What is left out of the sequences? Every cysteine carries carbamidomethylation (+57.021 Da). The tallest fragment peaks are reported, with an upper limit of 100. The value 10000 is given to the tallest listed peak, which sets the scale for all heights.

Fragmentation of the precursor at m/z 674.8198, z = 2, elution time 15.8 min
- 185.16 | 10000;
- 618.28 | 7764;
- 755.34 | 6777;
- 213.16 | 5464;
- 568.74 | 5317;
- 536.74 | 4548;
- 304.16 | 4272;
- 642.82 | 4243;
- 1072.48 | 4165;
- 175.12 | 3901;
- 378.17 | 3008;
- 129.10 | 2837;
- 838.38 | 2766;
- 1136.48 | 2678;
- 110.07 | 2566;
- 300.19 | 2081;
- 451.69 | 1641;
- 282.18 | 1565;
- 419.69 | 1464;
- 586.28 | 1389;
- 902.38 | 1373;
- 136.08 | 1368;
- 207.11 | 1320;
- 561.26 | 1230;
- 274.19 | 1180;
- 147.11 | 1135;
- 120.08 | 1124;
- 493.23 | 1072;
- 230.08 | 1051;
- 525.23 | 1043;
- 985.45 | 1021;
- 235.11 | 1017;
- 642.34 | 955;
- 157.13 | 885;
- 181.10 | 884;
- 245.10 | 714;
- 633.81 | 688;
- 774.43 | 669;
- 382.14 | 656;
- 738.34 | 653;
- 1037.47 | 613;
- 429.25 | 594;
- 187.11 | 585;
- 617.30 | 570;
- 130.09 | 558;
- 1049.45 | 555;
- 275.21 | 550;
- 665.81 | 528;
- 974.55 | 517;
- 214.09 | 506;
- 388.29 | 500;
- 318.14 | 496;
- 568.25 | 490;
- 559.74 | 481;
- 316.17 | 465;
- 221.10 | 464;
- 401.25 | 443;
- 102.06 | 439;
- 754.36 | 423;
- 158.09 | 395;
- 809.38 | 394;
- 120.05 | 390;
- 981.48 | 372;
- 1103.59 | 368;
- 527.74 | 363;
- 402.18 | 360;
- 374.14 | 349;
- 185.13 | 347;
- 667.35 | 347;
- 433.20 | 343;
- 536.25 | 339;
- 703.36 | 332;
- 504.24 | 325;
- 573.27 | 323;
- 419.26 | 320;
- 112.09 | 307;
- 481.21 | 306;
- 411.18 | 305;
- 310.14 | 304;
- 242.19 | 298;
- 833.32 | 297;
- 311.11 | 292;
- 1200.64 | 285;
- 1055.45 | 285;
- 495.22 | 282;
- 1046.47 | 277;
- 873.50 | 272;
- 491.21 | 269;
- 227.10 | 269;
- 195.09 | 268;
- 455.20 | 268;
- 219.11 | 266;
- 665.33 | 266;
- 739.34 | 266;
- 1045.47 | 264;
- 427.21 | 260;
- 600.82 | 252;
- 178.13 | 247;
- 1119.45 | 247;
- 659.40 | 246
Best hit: IVSFM[Oxidation]HGGAQ[Deamidated]ER
Match probability: 0.99
Alternative assignments: none close
Modified residues: oxidation on M5 and deamidation on Q10 | Elemental formula: C57H89N17O19S | Calculated monoisotopic mass: 1347.6241 Da | Precursor error: +0.7 ppm | Share of listed intensity explained: 75% | Backbone bonds with an ion: 10 of 11 | Order not fixed by the main ion series: I1-V2
Marked peaks: 185.16 -> a2, 618.28 -> y6, 755.34 -> y7, 213.16 -> b2, 568.74 -> y10^2, 536.74 -> y10-CH4SO^2, 304.16 -> y2, 642.82 -> parent-CH4SO^2, 1072.48 -> y10-CH4SO, 175.12 -> y1, 378.17 -> y7^2, 838.38 -> y8-CH4SO, 1136.48 -> y10, 110.07 -> immonium H, 300.19 -> b3, 451.69 -> y8^2, 282.18 -> b3-H2O, 419.69 -> y8-CH4SO^2, 902.38 -> y8, 207.11 -> internal SF-CO, 561.26 -> y5, 120.08 -> immonium F, 493.23 -> y9-CH4SO^2, 525.23 -> y9^2, 985.45 -> y9-CH4SO, 235.11 -> internal SF, 382.14 -> internal SFM[Oxidation], 429.25 -> b4-H2O, 187.11 -> internal VS, 1049.45 -> y9, 665.81 -> parent-H2O^2, 559.74 -> y10-H2O^2, 102.06 -> immonium E, 158.09 -> y1-NH3, 981.48 -> b10-CH4SO, 667.35 -> b6-CH4SO, 433.20 -> y3, 504.24 -> y4, 112.09 -> immonium R-NH3, 481.21 -> internal VSFM[Oxidation], 195.09 -> internal HG, 1119.45 -> y10-NH3

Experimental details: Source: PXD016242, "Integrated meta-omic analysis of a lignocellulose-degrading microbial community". Enzymatic digestion was performed using trypsin. Mass spectrometer Q Exactive, fragmentation HCD.